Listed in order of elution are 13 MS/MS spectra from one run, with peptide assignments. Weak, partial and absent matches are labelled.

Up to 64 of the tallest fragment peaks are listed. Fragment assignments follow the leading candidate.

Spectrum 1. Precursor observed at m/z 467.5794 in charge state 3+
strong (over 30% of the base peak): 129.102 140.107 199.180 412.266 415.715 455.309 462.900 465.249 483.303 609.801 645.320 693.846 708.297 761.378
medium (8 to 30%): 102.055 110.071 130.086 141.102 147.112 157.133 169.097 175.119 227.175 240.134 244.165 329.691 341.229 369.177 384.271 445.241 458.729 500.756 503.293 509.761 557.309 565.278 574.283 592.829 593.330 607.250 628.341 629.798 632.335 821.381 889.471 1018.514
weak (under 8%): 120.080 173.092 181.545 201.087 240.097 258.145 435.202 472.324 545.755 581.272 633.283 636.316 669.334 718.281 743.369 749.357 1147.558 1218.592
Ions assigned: y1 175.119, y5++ 329.691, y7++ 415.715, y8++ 465.249, y9++ 557.309, y10++ 592.829, a1 102.055, y10++ 13C 593.330
Peptide matches:
1. ESAK[Propionyl]VGDQAQRR (confidence 0.40)

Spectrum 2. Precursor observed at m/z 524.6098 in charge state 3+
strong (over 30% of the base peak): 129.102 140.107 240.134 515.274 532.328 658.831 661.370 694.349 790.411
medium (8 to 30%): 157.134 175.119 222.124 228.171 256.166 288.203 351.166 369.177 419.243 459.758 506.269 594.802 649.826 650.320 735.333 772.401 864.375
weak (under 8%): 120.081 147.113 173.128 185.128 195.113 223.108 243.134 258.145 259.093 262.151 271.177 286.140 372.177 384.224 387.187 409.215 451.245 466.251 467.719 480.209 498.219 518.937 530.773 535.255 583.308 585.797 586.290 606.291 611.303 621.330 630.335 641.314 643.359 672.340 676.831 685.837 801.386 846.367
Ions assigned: y1 175.119, y7++ 466.251, y8++ 530.773, y9++ 594.802, y10++ 658.831, y11++ 694.349, b2 256.166, b3 384.224, y5-NH3 672.340, y6-NH3 801.386, y9-H2O++ 585.797, y9-NH3++ 586.290, y10-H2O++ 649.826, y10-NH3++ 650.320, y11-NH3++ 685.837, a1 157.134, a2 228.171, prec-NH3+++ 518.937, ELE internal 372.177
Peptide matches:
1. K[Propionyl]AQQELEEQTRR (confidence 0.85)
Calculated mass: 1570.8063 Da; Bonds covered: 6 of 11; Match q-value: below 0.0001; Order not fixed by the main ion series: L6-R11

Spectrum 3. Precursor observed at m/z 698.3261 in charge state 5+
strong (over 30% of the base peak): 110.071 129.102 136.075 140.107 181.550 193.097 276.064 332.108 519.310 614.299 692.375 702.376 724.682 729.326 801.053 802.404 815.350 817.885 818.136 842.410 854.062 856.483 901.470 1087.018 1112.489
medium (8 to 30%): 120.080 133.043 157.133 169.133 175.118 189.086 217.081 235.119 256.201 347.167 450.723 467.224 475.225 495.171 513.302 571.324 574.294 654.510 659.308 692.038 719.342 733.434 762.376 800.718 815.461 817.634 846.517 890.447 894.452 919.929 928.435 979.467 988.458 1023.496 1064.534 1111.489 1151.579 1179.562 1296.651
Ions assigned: y1 175.118, y6 614.299, y7 729.326, y8 842.410, y9 979.467, y16++ 919.929, y17++ 988.458, y17+++ 659.308, y19+++ 724.682, y20+++ 762.376, y21+++ 800.718, y22+++ 854.062, b7 815.350, b8 928.435, a2 193.097, H immonium 110.071, C(cam) immonium 133.043, Y immonium 136.075, y21+++ 13C 801.053
Peptide matches:
1. GYPHLC[Carbamidomethyl]SIC[Carbamidomethyl]DLPVHSNKEWSQHIN[Deamidated]GASHSR (confidence 0.90)
Calculated mass: 3486.5946 Da; Bonds covered: 12 of 29; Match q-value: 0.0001; Order not fixed by the main ion series: G1-S7, P12-V13, S15-Q21, G25-S29

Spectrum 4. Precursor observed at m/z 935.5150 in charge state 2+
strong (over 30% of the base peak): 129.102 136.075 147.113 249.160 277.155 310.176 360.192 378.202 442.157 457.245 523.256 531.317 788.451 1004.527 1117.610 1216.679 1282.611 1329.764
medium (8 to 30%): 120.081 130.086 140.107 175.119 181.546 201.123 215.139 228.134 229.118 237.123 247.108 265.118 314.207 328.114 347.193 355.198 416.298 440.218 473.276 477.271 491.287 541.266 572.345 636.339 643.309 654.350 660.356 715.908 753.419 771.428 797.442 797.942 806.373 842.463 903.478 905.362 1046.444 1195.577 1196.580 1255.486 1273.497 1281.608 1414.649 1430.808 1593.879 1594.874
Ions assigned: y1 147.113, y3 347.193, y4 531.317, y5 660.356, y6 788.451, y7 903.478, y8 1004.527, y9 1117.610, y10 1216.679, y11 1329.764, y12 1430.808, y12++ 715.908, y13 1593.879, y13++ 797.442, b2 277.155, b3 440.218, b4 541.266, b5 654.350, b6 753.419, b13 1594.874, b13++ 797.942, y1-H2O 129.102, y1-NH3 130.086, y6-NH3 771.428, b4-H2O 523.256, b5-H2O 636.339, a2 249.160, TL internal 215.139, YT-CO internal 237.123, YT-H2O internal 247.108, YT internal 265.118, TLV internal 314.207, LYT-H2O internal 360.192, LYT internal 378.202, YTLV internal 477.271, LYTL internal 491.287, Y immonium 136.075
Peptide matches:
1. YLYTLVITDKEK[Propionyl]AEK (confidence 0.90)
Calculated mass: 1869.0135 Da; Bonds covered: 13 of 14; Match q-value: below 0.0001; Order not fixed by the main ion series: Y1-L2

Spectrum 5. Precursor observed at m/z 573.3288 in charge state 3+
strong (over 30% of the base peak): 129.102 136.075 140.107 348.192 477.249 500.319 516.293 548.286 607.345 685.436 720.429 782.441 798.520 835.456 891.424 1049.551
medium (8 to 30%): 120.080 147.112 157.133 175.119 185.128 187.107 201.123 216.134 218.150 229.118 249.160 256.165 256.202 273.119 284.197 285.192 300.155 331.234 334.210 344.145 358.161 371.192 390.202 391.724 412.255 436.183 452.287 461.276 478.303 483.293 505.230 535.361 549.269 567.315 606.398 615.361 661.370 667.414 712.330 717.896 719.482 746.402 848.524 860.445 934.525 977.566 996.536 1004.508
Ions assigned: y1 147.112, y4 535.361, y5 606.398, y6 719.482, y7 848.524, y8 977.566, y12++ 717.896, b2 284.197, y1-H2O 129.102, b9-NH3++ 548.286, a1 157.133, a2 256.202, F immonium 120.080
Peptide matches:
1. K[Propionyl]VESLQEEIAFLKK (confidence 0.75)

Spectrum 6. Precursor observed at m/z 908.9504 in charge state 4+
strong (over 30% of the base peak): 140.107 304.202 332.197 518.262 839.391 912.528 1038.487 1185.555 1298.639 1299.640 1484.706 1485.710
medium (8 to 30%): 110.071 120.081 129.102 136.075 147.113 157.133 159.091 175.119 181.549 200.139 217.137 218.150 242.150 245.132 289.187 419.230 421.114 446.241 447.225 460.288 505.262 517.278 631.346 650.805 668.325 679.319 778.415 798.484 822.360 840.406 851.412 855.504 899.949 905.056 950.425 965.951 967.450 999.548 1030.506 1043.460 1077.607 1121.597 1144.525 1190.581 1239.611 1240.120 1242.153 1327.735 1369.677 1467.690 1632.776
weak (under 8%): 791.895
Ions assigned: y1 175.119, y4 460.288, y7 798.484, y8 855.504, y9 912.528, y13 1327.735, b7 851.412, b11++ 650.805, b12++ 679.319, b17++ 965.951, b2-NH3++ 120.081, b20-NH3++ 1144.525, H immonium 110.071, Y immonium 136.075, W immonium 159.091
Peptide matches:
1. RVEHNQSYSQAGITETEWTSGSSK[Propionyl]GGPLQALTR at M+1 (confidence 0.40)

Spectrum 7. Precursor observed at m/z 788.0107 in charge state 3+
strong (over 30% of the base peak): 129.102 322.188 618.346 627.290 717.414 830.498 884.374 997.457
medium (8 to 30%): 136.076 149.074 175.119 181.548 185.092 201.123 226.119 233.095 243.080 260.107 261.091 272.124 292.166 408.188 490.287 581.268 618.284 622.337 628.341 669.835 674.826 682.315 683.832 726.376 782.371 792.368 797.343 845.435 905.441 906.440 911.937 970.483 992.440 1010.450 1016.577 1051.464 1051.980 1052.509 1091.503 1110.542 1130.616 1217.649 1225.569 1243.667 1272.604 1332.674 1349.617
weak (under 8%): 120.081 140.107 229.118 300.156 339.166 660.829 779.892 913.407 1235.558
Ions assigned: y1 175.119, y6 792.368, y10 1272.604, y15++ 913.407, y17++ 1051.464, b2 260.107, b2-NH3 243.080, F immonium 120.081, Y immonium 136.076
Peptide matches:
1. MQFESSSYEGYFLAC[Carbamidomethyl]EKER at M+1 (confidence 0.90)
Calculated mass: 2360.0089 Da; Bonds covered: 5 of 18; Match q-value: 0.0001; Order not fixed by the main ion series: M1-Q2, F3-E4, S5-E9, G10-L13, A14-E18

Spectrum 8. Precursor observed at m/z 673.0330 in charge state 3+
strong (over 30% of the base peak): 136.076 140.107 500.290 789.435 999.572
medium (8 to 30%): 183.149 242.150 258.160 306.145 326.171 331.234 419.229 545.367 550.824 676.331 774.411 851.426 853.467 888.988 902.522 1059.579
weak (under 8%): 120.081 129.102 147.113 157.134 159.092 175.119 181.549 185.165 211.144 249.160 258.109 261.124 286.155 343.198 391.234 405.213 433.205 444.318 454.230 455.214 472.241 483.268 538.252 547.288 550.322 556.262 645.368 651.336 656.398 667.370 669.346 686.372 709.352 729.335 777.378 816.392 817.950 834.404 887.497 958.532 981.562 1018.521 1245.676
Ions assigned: y1 147.113, y2 331.234, y3 444.318, y4 545.367, y6 789.435, y7 902.522, y8 999.572, y8++ 500.290, b3 306.145, b4 419.229, b5 547.288, b6 676.331, b7 777.378, b8 834.404, b9 1018.521, y1-H2O 129.102, y5-H2O 656.398, y8-H2O 981.562, b8-H2O 816.392, a4 391.234, PL-CO internal 183.149, PL internal 211.144, LQ internal 242.150, QE internal 258.109, PLD internal 326.171, TGK[Propionyl] internal 343.198, YLQ internal 405.213, PLDE internal 455.214, LQET internal 472.241, PLDET internal 556.262, PLDETL internal 669.346, Y immonium 136.076
Peptide matches:
1. AAYLQETGK[Propionyl]PLDETLK[Propionyl]K (confidence 0.90)
Calculated mass: 2016.0779 Da; Bonds covered: 13 of 16; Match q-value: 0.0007; Order not fixed by the main ion series: A1-Y3, D12-E13

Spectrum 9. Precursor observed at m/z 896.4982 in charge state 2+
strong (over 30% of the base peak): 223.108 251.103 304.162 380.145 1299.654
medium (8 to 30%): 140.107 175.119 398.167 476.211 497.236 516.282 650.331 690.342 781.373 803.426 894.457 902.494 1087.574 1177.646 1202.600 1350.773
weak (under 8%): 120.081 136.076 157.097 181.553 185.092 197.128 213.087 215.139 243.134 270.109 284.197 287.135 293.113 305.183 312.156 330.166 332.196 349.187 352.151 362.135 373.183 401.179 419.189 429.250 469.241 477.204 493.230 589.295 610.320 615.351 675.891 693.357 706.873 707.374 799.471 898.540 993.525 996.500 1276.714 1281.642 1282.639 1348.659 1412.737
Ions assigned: y3 305.183, y7 781.373, y8 894.457, y9 993.525, y10 1177.646, y11 1276.714, b2 185.092, b4 516.282, b5 615.351, b6 799.471, b7 898.540, a2 157.097, TYD-H2O internal 362.135, TYD internal 380.145, PFK[Propionyl] internal 429.250, F immonium 120.081, Y immonium 136.076
Peptide matches:
1. SPFK[Propionyl]VK[Propionyl]VLPTYDASK (confidence 0.75)

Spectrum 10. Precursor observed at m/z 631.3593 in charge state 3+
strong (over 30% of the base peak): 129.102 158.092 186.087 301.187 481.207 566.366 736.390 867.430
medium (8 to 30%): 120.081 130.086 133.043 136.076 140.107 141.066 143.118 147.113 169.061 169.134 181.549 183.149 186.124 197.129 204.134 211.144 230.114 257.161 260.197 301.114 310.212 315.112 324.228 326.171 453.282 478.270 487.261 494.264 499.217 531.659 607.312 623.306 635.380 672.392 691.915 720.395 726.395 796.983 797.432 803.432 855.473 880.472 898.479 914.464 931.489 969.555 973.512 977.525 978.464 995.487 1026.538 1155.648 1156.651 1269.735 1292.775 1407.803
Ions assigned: y1 147.113, y2 204.134, y3 301.187, y8++ 478.270, y10 1155.648, b2 186.087, b3 301.114, y1-H2O 129.102, y1-NH3 130.086, y2-H2O 186.124, b2-NH3 169.061, b6-NH3 607.312, b7-NH3 720.395, a2 158.092, PIL internal 324.228, DPI internal 326.171, Y immonium 136.076
Peptide matches:
1. NADPILISLK[Propionyl]HGYIPGK (confidence 0.40)

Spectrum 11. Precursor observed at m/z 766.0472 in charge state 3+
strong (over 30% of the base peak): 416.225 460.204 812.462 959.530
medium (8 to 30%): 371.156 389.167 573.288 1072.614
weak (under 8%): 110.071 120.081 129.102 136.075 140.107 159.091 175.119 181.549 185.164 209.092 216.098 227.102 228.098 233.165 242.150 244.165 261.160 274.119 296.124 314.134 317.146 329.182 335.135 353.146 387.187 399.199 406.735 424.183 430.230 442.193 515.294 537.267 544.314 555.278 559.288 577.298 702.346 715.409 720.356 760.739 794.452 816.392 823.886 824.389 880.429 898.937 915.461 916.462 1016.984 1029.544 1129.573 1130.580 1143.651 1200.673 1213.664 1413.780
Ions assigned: y2-H2O 242.150, b3-NH3 314.134, H immonium 110.071, F immonium 120.081, Y immonium 136.075
Peptide matches:
1. KSDIYVC[Carbamidomethyl]MISFAHNVAAQGK[Propionyl] at M+1 (confidence 0.20)
2. K[Propionyl]SDIYVC[Carbamidomethyl]MISFAHNVAAQGK at M+1 (confidence 0.20)
Same sequence; the site is what is uncertain.

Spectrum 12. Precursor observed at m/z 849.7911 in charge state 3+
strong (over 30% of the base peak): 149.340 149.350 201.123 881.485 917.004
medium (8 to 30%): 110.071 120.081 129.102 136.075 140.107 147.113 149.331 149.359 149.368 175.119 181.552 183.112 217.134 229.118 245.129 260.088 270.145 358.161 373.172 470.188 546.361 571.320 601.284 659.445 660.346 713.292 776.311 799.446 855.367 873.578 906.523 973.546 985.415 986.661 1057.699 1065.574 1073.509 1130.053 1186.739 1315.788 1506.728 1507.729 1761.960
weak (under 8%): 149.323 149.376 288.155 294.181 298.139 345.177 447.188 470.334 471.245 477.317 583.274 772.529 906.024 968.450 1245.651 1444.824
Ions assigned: y1 147.113, y4 546.361, y5 659.445, y6 772.529, y7 873.578, y8 986.661, y9 1057.699, y10 1186.739, y11 1315.788, y12 1444.824, y15 1761.960, y15++ 881.485, y16++ 917.004, y17++ 973.546, b2 229.118, b6 601.284, y1-H2O 129.102, b3-H2O 298.139, b5-H2O 470.188, b6-H2O 583.274, a2 201.123, a3 288.155, SDG internal 260.088, SDGI internal 373.172, PGYE internal 447.188, Y immonium 136.075
Peptide matches:
1. EVSDGIIAPGYEEEALTILSK[Propionyl]KK at M+1 (confidence 0.50)
2. EVSDGIIAPGYEEEALTILSKK[Propionyl]K at M+1 (confidence 0.20)
Same sequence; the site is what is uncertain.

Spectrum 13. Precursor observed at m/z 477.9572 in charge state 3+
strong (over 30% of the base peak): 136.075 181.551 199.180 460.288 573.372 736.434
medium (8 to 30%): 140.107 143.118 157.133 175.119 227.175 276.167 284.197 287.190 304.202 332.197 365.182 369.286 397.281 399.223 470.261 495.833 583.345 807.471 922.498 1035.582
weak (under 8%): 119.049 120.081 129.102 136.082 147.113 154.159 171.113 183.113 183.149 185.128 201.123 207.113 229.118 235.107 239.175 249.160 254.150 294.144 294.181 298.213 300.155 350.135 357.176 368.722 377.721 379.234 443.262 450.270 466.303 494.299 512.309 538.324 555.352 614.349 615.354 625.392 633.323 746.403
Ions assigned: y1 175.119, y2 276.167, y3 460.288, y4 573.372, y4++ 287.190, y5 736.434, y5++ 368.722, y6 807.471, y7 922.498, y8 1035.582, b2 227.175, b3 284.197, b4 397.281, b6 625.392, y3-NH3 443.262, a2 199.180, a4 369.286, LG-CO internal 143.118, LG internal 171.113, LD-CO internal 201.123, AY-CO internal 207.113, LD internal 229.118, AY internal 235.107, LK[Propionyl] internal 298.213, LDA internal 300.155, DAY internal 350.135, GLLD internal 399.223, Y immonium 136.075
Peptide matches:
1. ILGLLDAYLK[Propionyl]TR (confidence 0.90)
Calculated mass: 1430.8497 Da; Bonds covered: 10 of 11; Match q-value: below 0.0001; Order not fixed by the main ion series: none

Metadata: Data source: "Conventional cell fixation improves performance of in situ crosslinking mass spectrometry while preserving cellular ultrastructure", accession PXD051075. Species listed for the study: Escherichia coli and Homo sapiens. Recorded for this sample: strain: A549; material: cells; treatment: no fixation; dose: 1 mM labeling reagent; time: 30 min labeling; medium: Ham's F-12K with 10% FBS. The protease here was trypsin. The mass spectrometer used was Orbitrap Eclipse, with HCD as the fragmentation method.